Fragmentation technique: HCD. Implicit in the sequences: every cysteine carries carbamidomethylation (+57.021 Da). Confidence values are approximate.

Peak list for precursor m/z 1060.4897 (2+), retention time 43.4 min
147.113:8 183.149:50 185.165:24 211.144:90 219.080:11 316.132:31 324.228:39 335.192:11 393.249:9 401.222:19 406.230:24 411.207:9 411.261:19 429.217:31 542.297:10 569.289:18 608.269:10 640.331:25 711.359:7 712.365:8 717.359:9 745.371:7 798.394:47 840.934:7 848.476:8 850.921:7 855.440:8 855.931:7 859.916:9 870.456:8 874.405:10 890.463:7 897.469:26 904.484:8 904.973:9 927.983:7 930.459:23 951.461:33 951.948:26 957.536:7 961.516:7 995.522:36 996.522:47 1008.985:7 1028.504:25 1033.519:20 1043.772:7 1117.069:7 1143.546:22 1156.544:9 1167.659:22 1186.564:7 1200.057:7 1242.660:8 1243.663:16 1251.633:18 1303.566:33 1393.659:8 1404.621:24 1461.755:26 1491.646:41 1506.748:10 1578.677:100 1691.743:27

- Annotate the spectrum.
  147.11 -> y1 +K; 335.19 -> y3 +ST; 406.23 -> y4 +A; 569.29 -> y5 +Y; 640.33 -> y6 +A; 711.36 -> y7 +A; 798.39 -> y8 +S; 897.47 -> y9 +V; 1028.50 -> y10 +M; 1143.55 -> y11 +D; 1303.57 -> y12 +C; 1404.62 -> y13 +T; 1491.65 -> y14 +S; 1578.68 -> y15 +S; 1691.74 -> y16 +I; 951.46 -> y18^2+ +PL; 219.08 -> b2 +SM; 316.13 -> b3 +P; 429.22 -> b4 +L; 542.30 -> b5 +I; 411.21 -> b4-H2O; 401.22 -> a4; 183.15 -> int(PL-CO); 211.14 -> int(PL); 324.23 -> int(PLI); 411.26 -> int(PLIS)

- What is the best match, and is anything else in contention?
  {"SMPLISSTCDMVSAAYASTK": "99%"}

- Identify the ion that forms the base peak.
  Ion: y15. m/z: 1578.677. Corresponds to the last 15 residues (SSTCDMVSAAYASTK), charge 1+.